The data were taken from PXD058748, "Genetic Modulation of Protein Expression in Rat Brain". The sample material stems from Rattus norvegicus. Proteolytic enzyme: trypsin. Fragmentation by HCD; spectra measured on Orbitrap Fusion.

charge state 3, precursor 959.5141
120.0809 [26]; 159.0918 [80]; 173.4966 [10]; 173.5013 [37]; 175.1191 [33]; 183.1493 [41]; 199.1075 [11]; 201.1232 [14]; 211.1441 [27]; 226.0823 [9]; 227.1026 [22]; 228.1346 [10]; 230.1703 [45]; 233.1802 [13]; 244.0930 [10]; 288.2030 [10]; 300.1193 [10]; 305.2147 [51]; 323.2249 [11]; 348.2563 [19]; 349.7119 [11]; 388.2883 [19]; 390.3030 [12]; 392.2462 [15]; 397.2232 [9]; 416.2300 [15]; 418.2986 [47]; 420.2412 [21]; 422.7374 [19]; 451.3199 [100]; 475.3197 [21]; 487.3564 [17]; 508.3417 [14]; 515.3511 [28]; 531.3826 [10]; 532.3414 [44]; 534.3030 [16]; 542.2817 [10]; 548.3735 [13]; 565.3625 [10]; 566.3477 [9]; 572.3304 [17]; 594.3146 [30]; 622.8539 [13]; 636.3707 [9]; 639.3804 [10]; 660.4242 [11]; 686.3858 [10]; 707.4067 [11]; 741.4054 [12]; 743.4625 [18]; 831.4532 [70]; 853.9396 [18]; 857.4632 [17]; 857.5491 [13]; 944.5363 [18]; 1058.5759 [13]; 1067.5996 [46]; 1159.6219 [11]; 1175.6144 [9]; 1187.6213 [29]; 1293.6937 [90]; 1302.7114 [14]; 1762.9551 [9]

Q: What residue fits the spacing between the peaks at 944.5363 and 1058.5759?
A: Delta = 114.0396; match: asparagine (N) (residue mass 114.0429).

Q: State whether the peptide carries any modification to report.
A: Yes, list a TMTpro tag on the N-terminus.

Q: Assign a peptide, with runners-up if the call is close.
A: (+304.21)-LGGPSDLNEPLWPEPLGVEHFLR
Probability correct: 0.99

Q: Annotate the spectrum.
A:
* 120.0809 = immonium F
* 159.0918 = immonium W
* 175.1191 = y1
* 183.1493 = internal-PL-CO
* 199.1075 = internal-EP-CO
* 211.1441 = internal-PL
* 226.0823 = internal-NE-H2O
* 227.1026 = internal-EP
* 228.1346 = internal-LN
* 244.0930 = internal-NE
* 288.2030 = y2
* 300.1193 = internal-PSD
* 305.2147 = tag ion
* 390.3030 = a1
* 397.2232 = internal-PLW
* 418.2986 = b1
* 475.3197 = b2
* 532.3414 = b3
* 534.3030 = y9^2
* 572.3304 = y4
* 831.4532 = b6
* 857.4632 = y7
* 944.5363 = b7
* 1058.5759 = b8
* 1067.5996 = y9
* 1159.6219 = a9
* 1187.6213 = b9
* 1293.6937 = y11